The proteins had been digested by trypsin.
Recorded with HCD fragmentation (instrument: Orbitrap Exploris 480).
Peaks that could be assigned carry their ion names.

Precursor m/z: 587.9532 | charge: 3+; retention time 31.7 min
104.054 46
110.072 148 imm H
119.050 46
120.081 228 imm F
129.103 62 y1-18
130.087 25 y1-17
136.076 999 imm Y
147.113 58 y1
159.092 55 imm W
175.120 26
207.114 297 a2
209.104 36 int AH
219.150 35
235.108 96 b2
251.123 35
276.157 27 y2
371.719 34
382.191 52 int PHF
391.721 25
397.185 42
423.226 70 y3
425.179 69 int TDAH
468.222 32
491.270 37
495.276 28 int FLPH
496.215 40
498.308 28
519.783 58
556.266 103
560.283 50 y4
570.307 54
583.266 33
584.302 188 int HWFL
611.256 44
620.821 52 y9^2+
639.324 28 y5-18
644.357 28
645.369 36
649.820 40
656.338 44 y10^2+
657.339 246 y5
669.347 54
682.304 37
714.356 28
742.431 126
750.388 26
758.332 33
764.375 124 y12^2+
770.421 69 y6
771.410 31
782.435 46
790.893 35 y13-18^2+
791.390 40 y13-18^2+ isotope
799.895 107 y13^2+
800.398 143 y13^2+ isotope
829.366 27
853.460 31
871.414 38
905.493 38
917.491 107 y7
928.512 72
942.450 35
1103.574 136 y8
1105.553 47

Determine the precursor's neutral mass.
The m/z less the proton mass (1.00728), all multiplied by 3, is 1760.838 Da.

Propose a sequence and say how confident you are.
YATDAHWFLPHFEK
Assignment confidence: 99%
Competing matches: none close

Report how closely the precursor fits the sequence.
Theoretical m/z 587.9510; mass error +3.8 ppm.

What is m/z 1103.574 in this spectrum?
Peak at m/z 1103.574, assigned y8: the last 8 residues (WFLPHFEK), charge 1+.